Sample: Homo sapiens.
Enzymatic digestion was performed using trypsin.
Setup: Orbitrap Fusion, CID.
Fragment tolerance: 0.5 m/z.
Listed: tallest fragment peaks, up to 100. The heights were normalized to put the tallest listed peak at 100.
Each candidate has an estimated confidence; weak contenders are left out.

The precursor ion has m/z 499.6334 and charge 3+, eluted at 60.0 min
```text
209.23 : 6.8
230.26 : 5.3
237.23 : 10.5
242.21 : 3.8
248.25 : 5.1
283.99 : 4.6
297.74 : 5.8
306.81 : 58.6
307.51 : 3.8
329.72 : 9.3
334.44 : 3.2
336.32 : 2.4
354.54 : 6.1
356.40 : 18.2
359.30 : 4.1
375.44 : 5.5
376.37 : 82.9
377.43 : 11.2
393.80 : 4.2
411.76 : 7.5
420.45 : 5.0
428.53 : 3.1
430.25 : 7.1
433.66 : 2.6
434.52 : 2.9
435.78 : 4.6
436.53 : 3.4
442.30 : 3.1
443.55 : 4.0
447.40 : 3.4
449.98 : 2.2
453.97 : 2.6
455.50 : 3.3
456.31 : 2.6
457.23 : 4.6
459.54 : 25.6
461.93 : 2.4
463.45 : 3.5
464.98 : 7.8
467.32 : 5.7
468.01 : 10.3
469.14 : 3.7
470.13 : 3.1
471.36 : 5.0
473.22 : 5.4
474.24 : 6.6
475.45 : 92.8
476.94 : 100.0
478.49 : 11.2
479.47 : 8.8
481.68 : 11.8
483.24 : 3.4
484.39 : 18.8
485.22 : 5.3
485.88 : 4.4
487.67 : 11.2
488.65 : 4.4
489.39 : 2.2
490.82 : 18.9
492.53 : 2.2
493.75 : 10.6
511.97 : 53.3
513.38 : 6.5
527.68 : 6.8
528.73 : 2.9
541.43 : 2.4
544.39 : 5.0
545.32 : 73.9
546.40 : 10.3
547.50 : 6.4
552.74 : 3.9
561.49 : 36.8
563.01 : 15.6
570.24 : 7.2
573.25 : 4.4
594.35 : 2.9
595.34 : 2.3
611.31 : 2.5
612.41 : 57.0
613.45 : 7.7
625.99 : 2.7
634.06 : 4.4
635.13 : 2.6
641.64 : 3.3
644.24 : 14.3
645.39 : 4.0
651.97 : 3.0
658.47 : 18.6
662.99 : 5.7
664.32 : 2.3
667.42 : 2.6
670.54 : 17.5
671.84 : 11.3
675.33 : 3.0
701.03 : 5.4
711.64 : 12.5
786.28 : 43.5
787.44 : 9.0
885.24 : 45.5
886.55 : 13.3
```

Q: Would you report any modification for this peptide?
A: Yes, a TMT 6/10/11-plex tag on the N-terminus and a TMT 6/10/11-plex tag on K9.

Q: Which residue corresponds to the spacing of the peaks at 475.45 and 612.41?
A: The spacing comes out at 136.96. That corresponds to histidine (H), residue mass 137.06.

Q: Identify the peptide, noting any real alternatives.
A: (+229.16)-EADLQVHVK(+229.16)
Certainty: 99%

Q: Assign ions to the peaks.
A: y3++ at 306.81, b4++ at 329.72, y4++ at 356.40, y1+ at 376.37, y1+ isotope at 377.43, b2+ at 430.25, y2+ at 475.45, y6++ at 476.94, precursor-H2O+++ at 493.75, b7++ at 511.97, b3+ at 545.32, b3+ isotope at 546.40, b8++ at 561.49, y3+ at 612.41, y3+ isotope at 613.45, b4+ at 658.47, y4+ at 711.64